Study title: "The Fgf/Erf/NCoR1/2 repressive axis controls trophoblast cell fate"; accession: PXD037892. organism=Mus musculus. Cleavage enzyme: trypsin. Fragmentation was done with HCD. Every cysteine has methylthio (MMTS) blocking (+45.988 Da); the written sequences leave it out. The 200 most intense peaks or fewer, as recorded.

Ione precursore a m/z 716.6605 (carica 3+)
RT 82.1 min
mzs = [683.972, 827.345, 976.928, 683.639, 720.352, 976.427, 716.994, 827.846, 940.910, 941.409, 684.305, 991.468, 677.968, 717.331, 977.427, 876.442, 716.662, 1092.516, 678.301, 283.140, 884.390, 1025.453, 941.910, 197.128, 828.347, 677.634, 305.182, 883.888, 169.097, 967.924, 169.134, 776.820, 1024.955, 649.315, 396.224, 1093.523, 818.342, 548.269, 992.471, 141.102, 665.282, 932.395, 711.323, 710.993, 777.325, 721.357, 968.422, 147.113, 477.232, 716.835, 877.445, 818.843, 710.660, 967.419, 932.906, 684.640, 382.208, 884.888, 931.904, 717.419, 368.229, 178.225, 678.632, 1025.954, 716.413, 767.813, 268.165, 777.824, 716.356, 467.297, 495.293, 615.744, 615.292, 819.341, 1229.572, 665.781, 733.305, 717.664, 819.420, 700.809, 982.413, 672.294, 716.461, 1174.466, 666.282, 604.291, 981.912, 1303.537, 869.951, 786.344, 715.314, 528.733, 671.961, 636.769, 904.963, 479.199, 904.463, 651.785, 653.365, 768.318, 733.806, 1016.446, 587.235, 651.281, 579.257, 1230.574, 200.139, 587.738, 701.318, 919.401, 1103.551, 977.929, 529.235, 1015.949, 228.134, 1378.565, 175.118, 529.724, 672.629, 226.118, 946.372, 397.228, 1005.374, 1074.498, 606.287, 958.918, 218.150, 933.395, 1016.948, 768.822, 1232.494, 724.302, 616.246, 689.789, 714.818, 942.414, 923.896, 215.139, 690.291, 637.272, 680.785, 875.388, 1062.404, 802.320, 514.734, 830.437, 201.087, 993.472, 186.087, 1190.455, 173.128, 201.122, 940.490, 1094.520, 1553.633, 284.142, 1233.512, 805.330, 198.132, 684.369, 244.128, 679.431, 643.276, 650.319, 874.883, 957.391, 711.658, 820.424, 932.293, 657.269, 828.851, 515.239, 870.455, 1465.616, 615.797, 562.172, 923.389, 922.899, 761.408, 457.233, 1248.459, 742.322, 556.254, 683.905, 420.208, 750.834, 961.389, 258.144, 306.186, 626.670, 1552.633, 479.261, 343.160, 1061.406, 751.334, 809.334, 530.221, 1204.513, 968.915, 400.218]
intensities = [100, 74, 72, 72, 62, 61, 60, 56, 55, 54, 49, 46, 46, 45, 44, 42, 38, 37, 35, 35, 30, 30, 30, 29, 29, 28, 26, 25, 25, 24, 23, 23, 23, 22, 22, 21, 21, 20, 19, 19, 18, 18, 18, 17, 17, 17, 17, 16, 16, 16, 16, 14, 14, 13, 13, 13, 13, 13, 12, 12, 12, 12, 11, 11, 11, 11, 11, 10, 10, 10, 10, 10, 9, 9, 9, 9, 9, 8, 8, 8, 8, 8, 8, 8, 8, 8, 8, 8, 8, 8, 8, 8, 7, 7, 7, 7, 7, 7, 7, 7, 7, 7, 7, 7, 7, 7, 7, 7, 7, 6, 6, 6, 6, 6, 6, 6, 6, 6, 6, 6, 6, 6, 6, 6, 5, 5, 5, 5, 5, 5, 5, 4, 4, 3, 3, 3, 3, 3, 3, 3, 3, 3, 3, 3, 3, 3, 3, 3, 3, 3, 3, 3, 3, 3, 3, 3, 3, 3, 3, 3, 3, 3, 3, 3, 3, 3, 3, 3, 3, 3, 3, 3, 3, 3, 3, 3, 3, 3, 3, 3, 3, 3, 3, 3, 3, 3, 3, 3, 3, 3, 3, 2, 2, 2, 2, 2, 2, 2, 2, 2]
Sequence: VPANLTSSCHTN(+0.98)GVATAGDSAK
Chance of being right: 99%
Mods: deamidation on N12; Formula: C86H142N26O34S2; Bond coverage: 21 of 21; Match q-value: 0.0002; Protein match: Inactive tyrosine-protein kinase PRAG1 (Prag1, Q571I4); Location: 565-586; Taxon: Mus musculus; Measured neutral mass: 2146.960 Da; Order not fixed by the main ion series: none
Explained peaks:
- 147.113: y1
- 218.150: y2
- 305.182: y3
- 420.208: y4
- 477.232: y5
- 548.269: y6
- 649.315: y7
- 720.352: y8
- 819.420: y9
- 876.442: y10
- 991.468: y11
- 1092.516: y12
- 1229.572: y13
- 615.292: y13²⁺
- 1378.565: y14
- 689.789: y14²⁺
- 1465.616: y15
- 733.305: y15²⁺
- 1552.633: y16
- 776.820: y16²⁺
- 827.345: y17²⁺
- 883.888: y18²⁺
- 940.910: y19²⁺
- 976.427: y20²⁺
- 1024.955: y21²⁺
- 683.639: y21³⁺
- 197.128: b2
- 268.165: b3
- 382.208: b4
- 495.293: b5
- 919.401: b9
- 528.733: b10²⁺
- 579.257: b11²⁺
- 636.769: b12²⁺
- 665.282: b13²⁺
- 714.818: b14²⁺
- 200.139: y2-H2O
- 201.122: y2-NH3
- 1074.498: y12-H2O
- 606.287: y13-H2O²⁺
- 680.785: y14-H2O²⁺
- 724.302: y15-H2O²⁺
- 767.813: y16-H2O²⁺
- 818.342: y17-H2O²⁺
- 874.883: y18-H2O²⁺
- 931.904: y19-H2O²⁺
- 932.395: y19-NH3²⁺
- 967.419: y20-H2O²⁺
- 1015.949: y21-H2O²⁺
- 169.134: a2
- 467.297: a5
- 710.660: parent-H2O³⁺
- 716.662: parent³⁺
- 141.102: int PA-CO
- 169.097: int PA
- 186.087: int AN
- 215.139: int LT
- 226.118: int ATA-H2O
- 228.134: int NL
- 244.128: int ATA
- 283.140: int PAN
- 343.160: int N(+0.98)GVA
- 396.224: int PANL
- 400.218: int ANLT
- 198.132: b2 iso1
- 284.142: int PAN iso1
- 306.186: y3 iso1
- 397.228: int PANL iso1
- 529.235: b10²⁺ iso1
- 615.797: y13²⁺ iso1
- 637.272: b12²⁺ iso1
- 650.319: y7 iso1
- 665.781: b13²⁺ iso1
- 666.282: b13²⁺ iso2
- 683.972: y21³⁺ iso1
- 684.305: y21³⁺ iso2
- 684.640: y21³⁺ iso3
- 690.291: y14²⁺ iso1
- 710.993: parent-H2O³⁺ iso1
- 711.323: parent-H2O³⁺ iso2
- 711.658: parent-H2O³⁺ iso3
- 716.994: parent³⁺ iso1
- 717.331: parent³⁺ iso2
- 717.664: parent³⁺ iso3
- 721.357: y8 iso1
- 733.806: y15²⁺ iso1
- 768.318: y16-H2O²⁺ iso1
- 768.822: y16-H2O²⁺ iso2
- 777.325: y16²⁺ iso1
- 777.824: y16²⁺ iso2
- 818.843: y17-H2O²⁺ iso1
- 819.341: y17-H2O²⁺ iso2
- 820.424: y9 iso1
- 827.846: y17²⁺ iso1
- 828.347: y17²⁺ iso2
- 828.851: y17²⁺ iso3
- 875.388: y18-H2O²⁺ iso1
- 877.445: y10 iso1
- 884.390: y18²⁺ iso1
- 884.888: y18²⁺ iso2
- 941.409: y19²⁺ iso1
- 941.910: y19²⁺ iso2
- 942.414: y19²⁺ iso3
- 967.924: y20-H2O²⁺ iso1
- 968.422: y20-H2O²⁺ iso2
- 968.915: y20-H2O²⁺ iso3
- 976.928: y20²⁺ iso1
- 977.427: y20²⁺ iso2
- 977.929: y20²⁺ iso3
- 992.471: y11 iso1
- 993.472: y11 iso2
- 1016.446: y21-H2O²⁺ iso1
- 1016.948: y21-H2O²⁺ iso2
- 1025.453: y21²⁺ iso1
- 1025.954: y21²⁺ iso2
- 1093.523: y12 iso1
- 1094.520: y12 iso2
- 1230.574: y13 iso1
- 1553.633: y16 iso1